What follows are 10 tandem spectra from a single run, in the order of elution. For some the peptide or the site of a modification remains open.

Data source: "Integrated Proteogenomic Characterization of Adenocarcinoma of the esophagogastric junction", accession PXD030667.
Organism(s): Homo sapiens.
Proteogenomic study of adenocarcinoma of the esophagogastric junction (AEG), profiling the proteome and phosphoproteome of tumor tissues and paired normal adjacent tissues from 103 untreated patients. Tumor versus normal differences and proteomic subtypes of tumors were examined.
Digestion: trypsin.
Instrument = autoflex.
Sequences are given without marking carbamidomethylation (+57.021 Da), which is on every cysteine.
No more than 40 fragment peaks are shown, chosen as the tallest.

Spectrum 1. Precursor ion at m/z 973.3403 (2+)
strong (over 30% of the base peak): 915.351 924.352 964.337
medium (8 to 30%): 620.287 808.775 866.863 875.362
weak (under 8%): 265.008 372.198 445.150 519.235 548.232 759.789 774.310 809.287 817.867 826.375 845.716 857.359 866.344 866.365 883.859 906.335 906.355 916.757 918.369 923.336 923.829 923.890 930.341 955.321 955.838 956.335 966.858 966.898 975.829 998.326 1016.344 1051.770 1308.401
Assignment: EEAPRS(ph)S(ph)VT(ph)ETEADGK
Estimated confidence: fair, 65%
Alternative assignments: anything else [speculative, 35%]
Observed mass: 1944.666 Da
Peak annotations:
ion	m/z
y5	519.235
y6	620.287
y13-H3PO4++	759.789
y13++	808.775
b8-H3PO4	918.369
p-H3PO4++	924.352
y8	930.341
p-H2O++	964.337
b8-H2O	998.326
b8	1016.344

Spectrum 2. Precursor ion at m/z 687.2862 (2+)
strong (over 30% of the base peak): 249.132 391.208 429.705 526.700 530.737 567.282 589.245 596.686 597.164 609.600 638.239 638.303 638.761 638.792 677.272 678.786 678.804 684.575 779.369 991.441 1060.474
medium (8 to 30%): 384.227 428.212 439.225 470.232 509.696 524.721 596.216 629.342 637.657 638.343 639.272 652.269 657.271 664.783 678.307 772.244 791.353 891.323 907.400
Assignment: SKS(ph)PDPDPNLSH
Estimated confidence: fair, 75%
Alternative assignments: anything else [speculative, 25%]
Observed mass: 1372.558 Da
Peak annotations:
ion	m/z
y4	470.232
b9++	509.696
y10-H3PO4++	530.737
y5	567.282
p-H3PO4++	638.303
y7	779.369
y9	991.441
y10-H3PO4	1060.474

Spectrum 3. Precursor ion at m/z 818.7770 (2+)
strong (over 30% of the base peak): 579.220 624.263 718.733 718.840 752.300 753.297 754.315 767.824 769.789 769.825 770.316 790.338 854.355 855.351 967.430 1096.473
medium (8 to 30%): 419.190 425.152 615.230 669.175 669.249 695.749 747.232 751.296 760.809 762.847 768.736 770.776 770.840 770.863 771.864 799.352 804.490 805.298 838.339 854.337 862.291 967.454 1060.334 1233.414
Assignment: MASDS(ph)EEEVCDER
Estimated confidence: tentative, 40%
Alternative assignments: MAS(ph)DSEEEVCDER [speculative, 10%]; anything else [tentative, 50%]
The doubt is over which residue is modified.
Observed mass: 1635.539 Da
Peak annotations under the best match:
ion	m/z
y3	419.190
y4	579.220
p-H3PO4++	769.789

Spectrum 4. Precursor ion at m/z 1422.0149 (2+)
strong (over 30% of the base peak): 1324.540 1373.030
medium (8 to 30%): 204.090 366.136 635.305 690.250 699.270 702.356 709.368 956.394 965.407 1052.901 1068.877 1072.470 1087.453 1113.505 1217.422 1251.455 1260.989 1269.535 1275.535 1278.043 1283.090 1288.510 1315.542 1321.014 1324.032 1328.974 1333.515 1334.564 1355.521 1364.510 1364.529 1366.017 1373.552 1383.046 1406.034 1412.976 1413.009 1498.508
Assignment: not identified
Observed mass: 2842.015 Da

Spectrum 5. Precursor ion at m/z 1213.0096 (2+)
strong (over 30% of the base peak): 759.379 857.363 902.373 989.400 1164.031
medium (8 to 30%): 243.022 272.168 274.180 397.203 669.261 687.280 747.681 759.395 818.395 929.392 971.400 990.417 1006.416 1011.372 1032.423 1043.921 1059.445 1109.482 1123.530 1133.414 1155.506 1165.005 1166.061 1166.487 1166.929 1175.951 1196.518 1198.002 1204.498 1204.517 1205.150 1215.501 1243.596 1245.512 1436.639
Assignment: PLEGSSSEDSPPEGQAPPSHS(ph)PR
Estimated confidence: fair, 70%
Alternative assignments: PLEGSSSEDSPPEGQAPPS(ph)HSPR [speculative, 10%]; anything else [speculative, 20%]
The doubt is over which residue is modified.
Observed mass: 2424.005 Da
Peak annotations under the best match:
ion	m/z
y2	272.168
b4	397.203
y7-H3PO4	759.395
y7	857.363
b9	902.373
y18++	971.400
b10	989.400
y19-NH3++	1006.416
p-H3PO4++	1164.031
p-NH3++	1204.498
y13	1436.639

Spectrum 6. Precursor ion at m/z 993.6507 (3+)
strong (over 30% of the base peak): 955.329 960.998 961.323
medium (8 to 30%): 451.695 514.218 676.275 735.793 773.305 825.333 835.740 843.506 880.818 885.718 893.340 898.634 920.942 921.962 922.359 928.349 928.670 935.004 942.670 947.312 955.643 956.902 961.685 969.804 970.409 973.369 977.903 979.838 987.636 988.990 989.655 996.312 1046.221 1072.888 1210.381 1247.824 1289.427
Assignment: AFGES(ph)S(ph)TES(ph)DEEEEEGCGHTHCVR
Estimated confidence: speculative, 15%
Alternative assignments: AFGES(ph)ST(ph)ES(ph)DEEEEEGCGHTHCVR [speculative, 5%]; AFGESS(ph)T(ph)ES(ph)DEEEEEGCGHTHCVR [speculative, 5%]; AFGES(ph)S(ph)T(ph)ESDEEEEEGCGHTHCVR [speculative, 5%]; anything else [fair, 70%]
The doubt is over which residue is modified.
Observed mass: 2977.930 Da
Peak annotations under the best match:
ion	m/z
y12++	735.793
y15++	922.359
p-H3PO4+++	960.998
p-H2O+++	987.636

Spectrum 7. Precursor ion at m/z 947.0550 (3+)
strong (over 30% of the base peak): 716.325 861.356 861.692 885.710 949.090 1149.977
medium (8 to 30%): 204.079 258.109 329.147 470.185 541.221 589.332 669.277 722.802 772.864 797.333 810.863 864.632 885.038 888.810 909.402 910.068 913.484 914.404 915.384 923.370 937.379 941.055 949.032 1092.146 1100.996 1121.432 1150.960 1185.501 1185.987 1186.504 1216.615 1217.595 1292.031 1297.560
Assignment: ADAPDAGAQSDSELPS(ph)YHQN(deam)DVSLDR
Estimated confidence: speculative, 35%
Alternative assignments: ADAPDAGAQSDSELPS(ph)YHQ(deam)NDVSLDR [speculative, 15%]; anything else [tentative, 50%]
Observed mass: 2838.143 Da
Peak annotations under the best match:
ion	m/z
b3	258.109
b5	470.185
b6	541.221
y5	589.332
b8	669.277
b9	797.333
y23+++	861.356
y23+++ isotope	861.692
y24+++	885.038
p-H3PO4+++	914.404
p-H2O+++	941.055
y20-H3PO4++	1100.996
y20++	1149.977
y21++	1185.501

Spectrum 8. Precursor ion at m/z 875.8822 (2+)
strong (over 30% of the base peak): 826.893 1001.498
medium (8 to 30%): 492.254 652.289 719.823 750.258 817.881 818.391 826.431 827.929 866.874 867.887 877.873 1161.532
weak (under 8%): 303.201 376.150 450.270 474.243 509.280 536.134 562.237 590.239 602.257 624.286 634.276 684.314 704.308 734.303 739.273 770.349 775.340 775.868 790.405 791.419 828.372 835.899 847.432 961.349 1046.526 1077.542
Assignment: LTAS(ph)HCPGGPGGEFGVK
Estimated confidence: good, 95%
Chemical formula: C72H112N21O26PS
Mass error: -2.7 ppm
Intensity explained: 64%
Bonds covered: 6 of 16
Observed mass: 1749.750 Da
Specificity: one end was not made by the enzyme
Peak annotations:
ion	m/z
y3	303.201
y4	450.270
b5-H3PO4	492.254
a5	562.237
b5	590.239
b13-H3PO4++	602.257
b6-H3PO4	652.289
y14-H3PO4++	684.314
b15-H3PO4++	704.308
y15-H3PO4++	719.823
b6	750.258
y16-H3PO4++	770.349
y8	790.405
p-H3PO4++	826.893
y9	847.432
p-H2O++	866.874
b9	961.349
y11	1001.498
y12	1161.532

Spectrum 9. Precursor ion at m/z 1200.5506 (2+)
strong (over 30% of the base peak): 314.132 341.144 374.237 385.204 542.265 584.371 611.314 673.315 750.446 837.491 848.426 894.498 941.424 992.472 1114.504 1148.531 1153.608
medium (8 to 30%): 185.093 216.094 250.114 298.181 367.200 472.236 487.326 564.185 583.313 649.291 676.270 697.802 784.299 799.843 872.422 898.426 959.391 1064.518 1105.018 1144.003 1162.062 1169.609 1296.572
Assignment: SSPSISPNTSFTSDGSPS(ph)PLGGIK
Estimated confidence: good, 90%
Chemical formula: C99H159N26O41P
Mass error: -1.1 ppm
Intensity explained: 42%
Bonds covered: 5 of 23
Observed mass: 2399.087 Da
Specificity: one end was not made by the enzyme
Peak annotations:
ion	m/z
NT internal	216.094
b4-H2O	341.144
y4	374.237
SPSI internal	385.204
b5	472.236
y6	584.371
y8-H3PO4	750.446
y8	848.426
y18-H3PO4++	872.422
y10-H3PO4	894.498
y10	992.472
y22-H3PO4++	1064.518

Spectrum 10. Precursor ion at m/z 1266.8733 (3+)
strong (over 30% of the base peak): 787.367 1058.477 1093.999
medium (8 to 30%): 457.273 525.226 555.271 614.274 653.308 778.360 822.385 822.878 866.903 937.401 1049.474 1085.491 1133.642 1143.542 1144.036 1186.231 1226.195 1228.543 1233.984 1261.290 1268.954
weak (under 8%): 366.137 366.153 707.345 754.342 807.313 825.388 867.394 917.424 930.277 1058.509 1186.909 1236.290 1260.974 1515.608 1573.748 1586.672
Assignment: LAS(ph)PSGS(ph)TSS(ph)GLEVVAPEGTSAPGGGPGTLDDSATICR
Estimated confidence: speculative, 10%
Alternative assignments: LAS(ph)PSGS(ph)TS(ph)SGLEVVAPEGTSAPGGGPGTLDDSATICR [speculative, 10%]; LAS(ph)PS(ph)GS(ph)TSSGLEVVAPEGTSAPGGGPGTLDDSATICR [speculative, 10%]; LAS(ph)PSGST(ph)SS(ph)GLEVVAPEGTSAPGGGPGTLDDSATICR [speculative, 5%]; anything else [fair, 65%]
The doubt is over which residue is modified.
Observed mass: 3797.598 Da
Peak annotations under the best match:
ion	m/z
y12++	653.308
y6	707.345
y16-H2O++	778.360
y16++	787.367
y7	822.385
y17++	822.878
y8	937.401
y22-H2O++	1049.474
y22++	1058.477
y23-NH3++	1085.491
y23++	1093.999
y24++	1143.542
y24++ isotope	1144.036
y16	1573.748